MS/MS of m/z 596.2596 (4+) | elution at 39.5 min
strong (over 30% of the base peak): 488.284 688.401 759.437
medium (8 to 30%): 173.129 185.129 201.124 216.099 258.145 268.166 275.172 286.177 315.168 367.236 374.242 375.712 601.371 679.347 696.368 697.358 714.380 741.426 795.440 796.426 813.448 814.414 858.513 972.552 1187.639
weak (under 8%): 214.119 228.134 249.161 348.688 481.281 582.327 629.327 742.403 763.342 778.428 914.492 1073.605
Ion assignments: no assignments
Possible sequences:
  HGTC(cam)SESVMDQHEYFENALK (prob. 60%)
Observed mass: 2381.009 Da

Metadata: The sample: organism: Arabidopsis thaliana; strain: Columbia; material: submerged culture medium; genotype: wild type; medium: B5 liquid medium with 1% sucrose; extract: Lys-C/trypsin digest. Proteolysis: trypsin. Note that the data were acquired on Q Exactive with HCD fragmentation.